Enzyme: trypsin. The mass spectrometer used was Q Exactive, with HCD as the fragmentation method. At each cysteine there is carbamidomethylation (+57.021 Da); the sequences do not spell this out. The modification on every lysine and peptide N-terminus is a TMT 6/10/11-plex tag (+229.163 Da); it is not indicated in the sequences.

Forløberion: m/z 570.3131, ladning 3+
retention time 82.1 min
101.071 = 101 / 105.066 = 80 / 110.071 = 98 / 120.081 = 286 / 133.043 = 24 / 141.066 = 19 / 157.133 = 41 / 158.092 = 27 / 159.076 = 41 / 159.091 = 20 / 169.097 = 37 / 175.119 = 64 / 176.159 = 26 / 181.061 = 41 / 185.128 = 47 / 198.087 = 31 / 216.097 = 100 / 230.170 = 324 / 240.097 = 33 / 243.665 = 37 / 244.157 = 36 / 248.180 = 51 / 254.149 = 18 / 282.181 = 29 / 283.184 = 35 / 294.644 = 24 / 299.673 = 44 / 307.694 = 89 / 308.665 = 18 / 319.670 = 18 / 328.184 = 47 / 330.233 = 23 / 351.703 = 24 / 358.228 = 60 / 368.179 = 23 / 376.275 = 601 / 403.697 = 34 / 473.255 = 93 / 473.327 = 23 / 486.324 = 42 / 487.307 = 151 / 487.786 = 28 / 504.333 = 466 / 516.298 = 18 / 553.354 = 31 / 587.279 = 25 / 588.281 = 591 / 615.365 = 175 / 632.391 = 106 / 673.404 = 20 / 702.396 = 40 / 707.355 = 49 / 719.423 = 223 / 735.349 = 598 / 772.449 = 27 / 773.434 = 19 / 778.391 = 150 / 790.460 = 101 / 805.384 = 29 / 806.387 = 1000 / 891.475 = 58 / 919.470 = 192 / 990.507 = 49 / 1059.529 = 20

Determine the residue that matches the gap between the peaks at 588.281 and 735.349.
The spacing of 147.068 matches phenylalanine (F), whose residue mass is 147.068.

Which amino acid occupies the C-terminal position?
K = lysine.

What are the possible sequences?
QDDFALASQQK
Assignment confidence: 0.99

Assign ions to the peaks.
ion	m/z
imm Q	101.07
imm F	120.08
internal AS-H2O	141.07
internal AL-CO	157.13
internal AS	159.08
internal AL	185.13
internal SQ-H2O	198.09
internal SQ	216.10
tag ion	230.17
y2-NH3++	244.16
a1+	330.23
y4-NH3++	351.70
b1+	358.23
y1+	376.28
b2+	473.26
y2-H2O+	486.32
y2-NH3+	487.31
y2+	504.33
b3+	588.28
y3-NH3+	615.37
y3+	632.39
y4-NH3+	702.40
a4+	707.36
y4+	719.42
b4+	735.35
y5-H2O+	772.45
y5-NH3+	773.43
a5+	778.39
y5+	790.46
b5+	806.39
a6+	891.48
b6+	919.47
b7+	990.51
b8-H2O+	1059.53

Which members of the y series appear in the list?
y1, y2, y3, y4 and y5.

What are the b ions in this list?
b1, b2, b3, b4, b5, b6 and b7.

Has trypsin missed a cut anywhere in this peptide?
No missed cleavages.

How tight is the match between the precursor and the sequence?
Using the theoretical m/z of 570.3139, one obtains an error of -1.3 ppm.